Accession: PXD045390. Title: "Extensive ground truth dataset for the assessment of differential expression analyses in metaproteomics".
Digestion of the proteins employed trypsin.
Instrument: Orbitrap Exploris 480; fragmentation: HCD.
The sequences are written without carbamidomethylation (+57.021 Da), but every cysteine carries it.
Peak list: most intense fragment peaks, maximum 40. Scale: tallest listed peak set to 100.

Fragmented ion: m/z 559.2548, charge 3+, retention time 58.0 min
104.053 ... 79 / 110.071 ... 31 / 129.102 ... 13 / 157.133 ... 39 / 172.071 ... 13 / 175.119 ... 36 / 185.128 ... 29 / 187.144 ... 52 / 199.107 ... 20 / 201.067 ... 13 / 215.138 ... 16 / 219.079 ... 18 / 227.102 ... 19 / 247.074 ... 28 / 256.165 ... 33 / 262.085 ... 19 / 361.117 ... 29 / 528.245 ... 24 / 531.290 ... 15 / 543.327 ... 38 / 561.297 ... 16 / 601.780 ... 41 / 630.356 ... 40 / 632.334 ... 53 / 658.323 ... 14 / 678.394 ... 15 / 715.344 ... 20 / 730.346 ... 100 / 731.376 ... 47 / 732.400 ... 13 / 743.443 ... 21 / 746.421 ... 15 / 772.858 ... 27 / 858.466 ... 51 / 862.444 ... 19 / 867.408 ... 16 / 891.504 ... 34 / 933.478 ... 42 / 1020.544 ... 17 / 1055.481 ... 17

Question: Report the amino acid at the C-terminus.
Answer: R, arginine.

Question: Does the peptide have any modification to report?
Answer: No, none to report.

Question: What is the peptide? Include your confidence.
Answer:
#1 MDNLFSTHPNTENR (prob. 0.99)

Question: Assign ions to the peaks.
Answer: 104.053 immonium M, 110.071 immonium H, 175.119 y(1), 219.079 a(2), 247.074 b(2), 361.117 b(3), 528.245 y(9)^2, 601.780 y(10)^2, 658.323 y(11)^2, 715.344 y(12)^2, 730.346 y(6), 772.858 y(13)^2, 867.408 y(7), 1055.481 y(9)
Looks chimeric with: AIAMVTSTPAR (2+), giving 185.128 b(2), 256.165 b(3), 531.290 y(5), 632.334 y(6), 862.444 y(8), 933.478 y(9)